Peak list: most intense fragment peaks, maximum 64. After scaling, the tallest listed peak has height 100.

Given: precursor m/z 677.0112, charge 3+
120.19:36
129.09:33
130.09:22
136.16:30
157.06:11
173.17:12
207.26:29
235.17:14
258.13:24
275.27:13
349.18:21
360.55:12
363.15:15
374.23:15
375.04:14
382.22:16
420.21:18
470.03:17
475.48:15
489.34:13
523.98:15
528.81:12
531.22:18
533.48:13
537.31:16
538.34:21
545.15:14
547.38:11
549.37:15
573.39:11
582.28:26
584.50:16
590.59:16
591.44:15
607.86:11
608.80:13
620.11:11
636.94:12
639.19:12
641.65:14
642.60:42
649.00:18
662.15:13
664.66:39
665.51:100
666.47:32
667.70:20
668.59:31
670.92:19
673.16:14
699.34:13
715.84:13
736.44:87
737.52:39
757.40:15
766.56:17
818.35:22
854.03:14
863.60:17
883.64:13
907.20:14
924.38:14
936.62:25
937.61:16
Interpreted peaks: 120.19 = imm F, 129.09 = y1-H2O, 136.16 = imm Y, 235.17 = b2, 258.13 = y2-NH3, 275.27 = y2, 349.18 = b3, 374.23 = y3, 420.21 = b4, 531.22 = b5-NH3, 537.31 = y4, 547.38 = b10²⁺, 665.51 = y6, 666.47 = y6+i, 736.44 = y7, 737.52 = y7+i, 818.35 = b8, 936.62 = y9, 937.61 = y9+i
Proposed sequence: AYNAQAQAFQSIAGAYVQK, 0.99
Formula: C91H137N25O28
Theoretical neutral mass: 2028.0065 Da
Explained intensity: 43%
Backbone bonds with an ion: 10 of 18
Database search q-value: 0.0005
Stretches of unproven order: A1-Y2, Q5-A8, F9-Q10, S11-I12, G14-A15, Q18-K19

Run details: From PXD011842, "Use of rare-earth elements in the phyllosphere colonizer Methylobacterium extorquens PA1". Sample species: Methylorubrum extorquens PA1. Recorded for this sample: strain: PA1; material: bacterial cells; setting: in planta (Arabidopsis thaliana phyllosphere). Digestion was done with trypsin. Instrument used: Orbitrap Fusion. Fragmentation used: HCD. Low-resolution MS/MS; allow 0.5 m/z on fragment masses.